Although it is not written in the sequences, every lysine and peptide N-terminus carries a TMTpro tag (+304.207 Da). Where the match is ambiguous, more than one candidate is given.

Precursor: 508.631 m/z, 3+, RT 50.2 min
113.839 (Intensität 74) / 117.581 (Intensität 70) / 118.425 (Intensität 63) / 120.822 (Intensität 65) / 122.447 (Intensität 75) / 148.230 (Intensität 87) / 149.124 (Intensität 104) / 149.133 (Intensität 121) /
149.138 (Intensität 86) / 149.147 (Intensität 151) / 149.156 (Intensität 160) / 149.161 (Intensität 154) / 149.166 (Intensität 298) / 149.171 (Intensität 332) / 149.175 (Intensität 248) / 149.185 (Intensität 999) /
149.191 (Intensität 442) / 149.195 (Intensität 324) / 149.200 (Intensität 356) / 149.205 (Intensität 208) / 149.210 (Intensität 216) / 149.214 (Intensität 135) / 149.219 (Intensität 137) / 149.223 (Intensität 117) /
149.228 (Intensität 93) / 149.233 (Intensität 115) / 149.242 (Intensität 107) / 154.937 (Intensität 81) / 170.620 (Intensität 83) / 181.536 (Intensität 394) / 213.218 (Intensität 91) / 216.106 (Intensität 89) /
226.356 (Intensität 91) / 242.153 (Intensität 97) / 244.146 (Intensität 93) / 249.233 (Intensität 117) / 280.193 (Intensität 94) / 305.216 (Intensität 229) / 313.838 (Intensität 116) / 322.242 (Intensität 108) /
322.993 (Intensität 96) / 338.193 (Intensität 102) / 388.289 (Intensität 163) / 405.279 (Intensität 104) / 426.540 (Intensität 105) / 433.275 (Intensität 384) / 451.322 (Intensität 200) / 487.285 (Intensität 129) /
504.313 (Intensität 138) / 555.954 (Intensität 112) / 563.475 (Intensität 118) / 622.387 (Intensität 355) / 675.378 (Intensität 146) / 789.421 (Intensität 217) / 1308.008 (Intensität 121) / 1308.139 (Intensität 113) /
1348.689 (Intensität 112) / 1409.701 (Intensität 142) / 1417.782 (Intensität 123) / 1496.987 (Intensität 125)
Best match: QANGNLGNK 0.99
Elemental formula: C52[13C]14H112N16[15N]4O20
Calculated monoisotopic mass: 1522.8713 Da
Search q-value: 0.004
From protein: Ankyrin-1 (Ank1, Q02357)
Residues: 654-662
Neutral mass: 1522.871 Da
Order not shown by the fragments: N3-G4, G7-N8
Peak assignments:
b(1)	433.28
y(3)	622.39
whole tag	305.22
b(5)	789.42
y(1)	451.32
b(4)	675.38
b(2)	504.31
b(2)-NH3	487.29
a(1)	405.28

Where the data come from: Source species: Mus musculus. Experimental condition: strain: Ts65Dn x B6C3F1 offspring; material: cerebral cortex synaptic fraction; extract: Triton-insoluble synaptic fraction. The proteins had been digested by trypsin. Tandem mass spectra were obtained on Orbitrap Fusion.